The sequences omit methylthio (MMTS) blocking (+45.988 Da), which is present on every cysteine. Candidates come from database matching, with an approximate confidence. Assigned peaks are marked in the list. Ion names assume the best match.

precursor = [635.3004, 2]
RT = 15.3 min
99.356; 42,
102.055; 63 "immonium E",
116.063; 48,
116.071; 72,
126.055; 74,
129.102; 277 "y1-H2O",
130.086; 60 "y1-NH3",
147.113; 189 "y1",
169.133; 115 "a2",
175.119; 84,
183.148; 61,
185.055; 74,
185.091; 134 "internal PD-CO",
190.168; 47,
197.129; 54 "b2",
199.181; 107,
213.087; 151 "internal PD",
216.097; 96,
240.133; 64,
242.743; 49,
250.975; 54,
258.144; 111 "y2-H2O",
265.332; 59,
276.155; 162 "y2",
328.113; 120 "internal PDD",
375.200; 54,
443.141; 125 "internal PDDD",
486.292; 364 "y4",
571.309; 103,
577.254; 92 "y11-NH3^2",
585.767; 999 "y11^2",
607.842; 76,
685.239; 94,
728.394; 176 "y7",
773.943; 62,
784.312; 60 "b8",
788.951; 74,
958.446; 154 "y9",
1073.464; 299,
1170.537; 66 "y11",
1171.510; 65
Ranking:
* VPDDDGGQPIEK (confidence 0.99)
Mods: none; Molecular formula: C53H84N14O22; Theoretical neutral mass: 1268.5885 Da; Explained intensity: 66%; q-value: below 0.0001; Species: Diaphorina citri; Order not shown by the fragments: G6-Q8, P9-I10

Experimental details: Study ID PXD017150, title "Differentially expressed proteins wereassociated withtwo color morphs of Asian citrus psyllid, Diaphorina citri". The sample was taken from Diaphorina citri. Proteolysis was carried out with trypsin. Instrument: Q Exactive.